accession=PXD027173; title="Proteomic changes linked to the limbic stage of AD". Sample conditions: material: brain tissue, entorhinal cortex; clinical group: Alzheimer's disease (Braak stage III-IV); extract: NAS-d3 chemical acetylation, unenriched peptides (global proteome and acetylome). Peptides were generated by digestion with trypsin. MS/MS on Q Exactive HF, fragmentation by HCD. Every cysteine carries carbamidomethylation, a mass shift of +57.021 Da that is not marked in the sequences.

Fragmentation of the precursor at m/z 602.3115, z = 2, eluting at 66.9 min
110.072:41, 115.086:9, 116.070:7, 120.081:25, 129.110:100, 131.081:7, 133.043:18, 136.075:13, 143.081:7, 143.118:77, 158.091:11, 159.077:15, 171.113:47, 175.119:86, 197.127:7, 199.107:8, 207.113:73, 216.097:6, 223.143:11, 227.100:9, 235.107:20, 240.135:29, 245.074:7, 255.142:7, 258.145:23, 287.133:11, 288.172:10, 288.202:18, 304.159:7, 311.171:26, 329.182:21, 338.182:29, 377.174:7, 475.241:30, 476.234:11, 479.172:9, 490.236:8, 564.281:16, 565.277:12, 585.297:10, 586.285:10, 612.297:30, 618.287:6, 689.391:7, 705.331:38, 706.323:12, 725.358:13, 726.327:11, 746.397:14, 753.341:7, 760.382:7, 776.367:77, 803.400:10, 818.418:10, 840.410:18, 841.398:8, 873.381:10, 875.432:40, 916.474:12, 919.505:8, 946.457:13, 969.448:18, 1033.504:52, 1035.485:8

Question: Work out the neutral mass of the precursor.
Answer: By the relation M = (m/z − 1.00728) × 2, M is 1202.608 Da.

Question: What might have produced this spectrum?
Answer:
  AVSAVASQWER	0.99

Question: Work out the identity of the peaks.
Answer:
| m/z | ion |
|---|---|
| 175.12 | y1 +R |
| 304.16 | y2 +E |
| 490.24 | y3 +W |
| 618.29 | y4 +Q |
| 705.33 | y5 +S |
| 776.37 | y6 +A |
| 875.43 | y7 +V |
| 946.46 | y8 +A |
| 1033.50 | y9 +S |
| 171.11 | b2 +AV |
| 258.15 | b3 +S |
| 329.18 | b4 +A |
| 158.09 | y1-17 |
| 287.13 | y2-17 |
| 240.14 | b3-18 |
| 311.17 | b4-18 |
| 143.12 | a2 |
| 131.08 | internal SA-28 |
| 159.08 | internal SA |
| 216.10 | internal SQ |

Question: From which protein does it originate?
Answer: Oxysterol-binding protein-related protein 1 (OSBPL1A, Q9BXW6), residues 610 to 620; the same sequence is also encoded elsewhere (other genes: 1).

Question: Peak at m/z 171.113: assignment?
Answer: Peak at m/z 171.113, assigned b2: the first 2 residues (AV), charge 1+.